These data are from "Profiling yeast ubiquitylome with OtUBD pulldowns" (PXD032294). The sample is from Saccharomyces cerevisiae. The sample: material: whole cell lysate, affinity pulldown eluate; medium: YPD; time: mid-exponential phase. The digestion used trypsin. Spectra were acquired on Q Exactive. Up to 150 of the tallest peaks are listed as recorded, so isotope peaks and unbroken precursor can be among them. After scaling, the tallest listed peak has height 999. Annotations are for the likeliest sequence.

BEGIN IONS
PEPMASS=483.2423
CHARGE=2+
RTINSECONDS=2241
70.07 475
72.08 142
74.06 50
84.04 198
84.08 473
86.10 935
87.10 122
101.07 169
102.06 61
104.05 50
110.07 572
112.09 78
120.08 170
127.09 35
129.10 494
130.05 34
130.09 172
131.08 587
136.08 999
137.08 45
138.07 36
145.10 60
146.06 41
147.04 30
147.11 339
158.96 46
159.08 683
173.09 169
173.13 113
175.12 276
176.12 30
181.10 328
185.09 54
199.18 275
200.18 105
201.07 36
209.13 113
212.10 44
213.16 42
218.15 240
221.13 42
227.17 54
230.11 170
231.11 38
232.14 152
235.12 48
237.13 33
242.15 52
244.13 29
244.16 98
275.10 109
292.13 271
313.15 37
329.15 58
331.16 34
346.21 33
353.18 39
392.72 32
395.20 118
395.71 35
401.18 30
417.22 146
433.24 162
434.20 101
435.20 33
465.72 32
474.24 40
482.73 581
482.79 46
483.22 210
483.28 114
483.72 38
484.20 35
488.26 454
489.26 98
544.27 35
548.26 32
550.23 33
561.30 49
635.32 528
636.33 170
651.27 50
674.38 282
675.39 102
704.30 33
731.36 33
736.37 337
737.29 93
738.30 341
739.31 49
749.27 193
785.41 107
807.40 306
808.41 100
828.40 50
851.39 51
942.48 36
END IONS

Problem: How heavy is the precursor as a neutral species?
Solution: Using (m/z − 1.00728) × 2, the mass is 964.470 Da.

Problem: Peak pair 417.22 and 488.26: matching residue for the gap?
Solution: Gap of 71.04 observed, consistent with residue mass 71.04 for alanine (A).

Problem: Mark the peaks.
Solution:
y1: 175.12
y3: 417.22
y4: 488.26
y5: 635.32
y6: 736.37
y7: 807.40
b2: 159.08
b3: 230.11
b4: 331.16
y7-H2O(2+): 395.20
b3-H2O: 212.10
b4-H2O: 313.15
a2: 131.08
precursor-H2O(2+): 474.24
int AAT: 244.13
int TFAN: 434.20
immonium T: 74.06
immonium Q-NH3: 84.04
immonium Q: 101.07
immonium R-NH3: 112.09
immonium F: 120.08
y1 isotope: 176.12
b3 isotope: 231.11
y7-H2O(2+) isotope: 395.71
int TFAN isotope: 435.20
y4 isotope: 489.26
y5 isotope: 636.33
y7 isotope: 808.41

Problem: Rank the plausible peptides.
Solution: SAATFANQR
P(correct): 99%
Also possible: none in contention
Apparently also in the isolation window: YQLQSQAK [z=2] - y1 147.11, y2 218.15, b2 292.13, y3 346.21, y4 433.24, y5 561.30, y6 674.38